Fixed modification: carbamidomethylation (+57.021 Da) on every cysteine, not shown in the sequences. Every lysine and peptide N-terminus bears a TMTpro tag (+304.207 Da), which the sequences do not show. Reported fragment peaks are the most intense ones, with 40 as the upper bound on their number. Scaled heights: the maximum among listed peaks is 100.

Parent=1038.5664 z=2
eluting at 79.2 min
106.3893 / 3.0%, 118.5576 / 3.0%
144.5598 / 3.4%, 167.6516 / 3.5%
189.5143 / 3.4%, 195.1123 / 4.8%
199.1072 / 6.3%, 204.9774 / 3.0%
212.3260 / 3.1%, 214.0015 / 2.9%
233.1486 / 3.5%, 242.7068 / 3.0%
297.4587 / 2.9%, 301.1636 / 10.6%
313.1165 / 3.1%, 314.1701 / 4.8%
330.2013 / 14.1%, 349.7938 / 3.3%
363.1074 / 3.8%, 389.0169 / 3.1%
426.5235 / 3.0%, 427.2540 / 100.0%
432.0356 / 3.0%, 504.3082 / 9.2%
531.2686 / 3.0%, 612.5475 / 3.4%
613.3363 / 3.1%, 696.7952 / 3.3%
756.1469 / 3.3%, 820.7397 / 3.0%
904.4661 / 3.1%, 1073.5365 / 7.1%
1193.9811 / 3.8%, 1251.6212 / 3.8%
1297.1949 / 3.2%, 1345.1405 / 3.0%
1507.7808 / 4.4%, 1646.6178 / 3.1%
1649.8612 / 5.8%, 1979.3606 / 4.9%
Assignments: y_2 at 233.1486 | y_3 at 330.2013 | y_4 at 427.2540 | b_3 at 504.3082 | b_7 at 904.4661 | b_12 at 1507.7808 | b_14 at 1649.8612 | int PP at 195.1123 | int PT at 199.1072
Matches: {"GAAPESSLITFEAAPPTL": "fairly confident, 90%"}
Calculated mass: 2075.1111 Da; Cleavages seen: 6 of 17; Protein match: Transmembrane protein 115 (TMEM115, Q12893); Species: Homo sapiens; Observed mass: 2075.118 Da

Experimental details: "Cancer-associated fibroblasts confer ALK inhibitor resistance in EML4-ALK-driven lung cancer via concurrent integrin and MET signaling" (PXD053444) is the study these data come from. Taxonomy: Homo sapiens. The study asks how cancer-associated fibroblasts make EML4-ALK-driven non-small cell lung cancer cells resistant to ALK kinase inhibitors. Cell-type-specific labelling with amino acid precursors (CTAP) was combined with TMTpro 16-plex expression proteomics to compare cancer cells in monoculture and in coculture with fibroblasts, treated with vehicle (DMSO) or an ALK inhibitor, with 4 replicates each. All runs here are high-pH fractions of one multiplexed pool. Sample conditions: run type: fraction series; extract: whole proteome (no phospho-enrichment); tmt channels: vehicle (DMSO) or ALK inhibitor (AL1), monoculture or coculture with fibroblasts, 4 replicates each; fraction: 11. Digest: trypsin. Spectra were acquired by HCD fragmentation; the instrument was Q Exactive.